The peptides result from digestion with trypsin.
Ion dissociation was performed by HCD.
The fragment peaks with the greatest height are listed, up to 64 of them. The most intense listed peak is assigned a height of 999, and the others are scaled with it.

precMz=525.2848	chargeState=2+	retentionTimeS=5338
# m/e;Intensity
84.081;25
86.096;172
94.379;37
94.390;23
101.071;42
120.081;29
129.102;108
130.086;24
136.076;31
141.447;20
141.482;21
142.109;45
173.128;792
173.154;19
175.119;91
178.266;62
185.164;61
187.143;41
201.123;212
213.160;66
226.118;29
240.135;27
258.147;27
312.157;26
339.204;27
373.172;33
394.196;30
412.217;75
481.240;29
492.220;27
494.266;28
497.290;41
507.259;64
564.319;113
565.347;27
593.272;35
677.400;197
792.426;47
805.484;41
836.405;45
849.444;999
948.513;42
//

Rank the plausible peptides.
1. TVGDLFLER [99%]

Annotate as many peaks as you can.
175.12 [y1], 564.32 [y4], 677.40 [y5], 339.20 [y5^2+], 792.43 [y6], 849.44 [y7], 948.51 [y8], 201.12 [b2], 258.15 [b3], 373.17 [b4], 240.14 [b3-H2O], 173.13 [a2], 86.10 [immonium L/I], 120.08 [immonium F]